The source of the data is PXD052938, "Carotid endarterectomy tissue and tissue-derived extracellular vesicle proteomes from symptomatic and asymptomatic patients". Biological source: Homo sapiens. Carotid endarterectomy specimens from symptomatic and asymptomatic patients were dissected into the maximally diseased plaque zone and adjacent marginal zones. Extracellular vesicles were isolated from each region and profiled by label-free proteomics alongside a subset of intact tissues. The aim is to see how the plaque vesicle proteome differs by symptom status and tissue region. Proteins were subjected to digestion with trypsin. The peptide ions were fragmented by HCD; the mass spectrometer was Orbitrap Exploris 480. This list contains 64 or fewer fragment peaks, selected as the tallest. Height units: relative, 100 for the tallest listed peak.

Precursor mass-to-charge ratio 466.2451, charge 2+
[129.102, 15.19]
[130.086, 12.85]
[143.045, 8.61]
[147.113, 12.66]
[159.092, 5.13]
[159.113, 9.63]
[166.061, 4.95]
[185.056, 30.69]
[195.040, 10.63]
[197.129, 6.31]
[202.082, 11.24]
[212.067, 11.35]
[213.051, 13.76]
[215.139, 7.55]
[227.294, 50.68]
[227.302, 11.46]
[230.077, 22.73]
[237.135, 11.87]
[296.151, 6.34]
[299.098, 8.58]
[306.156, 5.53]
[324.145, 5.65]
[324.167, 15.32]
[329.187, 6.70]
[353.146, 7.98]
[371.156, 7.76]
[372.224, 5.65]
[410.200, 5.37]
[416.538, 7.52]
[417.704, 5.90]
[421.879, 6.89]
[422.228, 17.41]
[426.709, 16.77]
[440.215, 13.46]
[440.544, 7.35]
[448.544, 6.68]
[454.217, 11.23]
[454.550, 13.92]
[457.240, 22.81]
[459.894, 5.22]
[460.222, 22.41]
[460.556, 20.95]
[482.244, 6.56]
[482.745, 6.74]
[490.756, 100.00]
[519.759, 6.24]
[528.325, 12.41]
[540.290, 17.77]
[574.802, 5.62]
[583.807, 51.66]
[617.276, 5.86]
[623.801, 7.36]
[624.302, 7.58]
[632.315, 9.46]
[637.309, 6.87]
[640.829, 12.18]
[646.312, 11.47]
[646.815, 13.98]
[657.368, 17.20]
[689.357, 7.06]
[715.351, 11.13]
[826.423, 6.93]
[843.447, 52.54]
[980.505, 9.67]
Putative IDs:
1. ELEQERK, probability 80%
Assigned peaks:
457.240  precursor-H2O(2+)
129.102  y1-H2O
130.086  y1-NH3
147.113  y1
215.139  a2
689.357  y5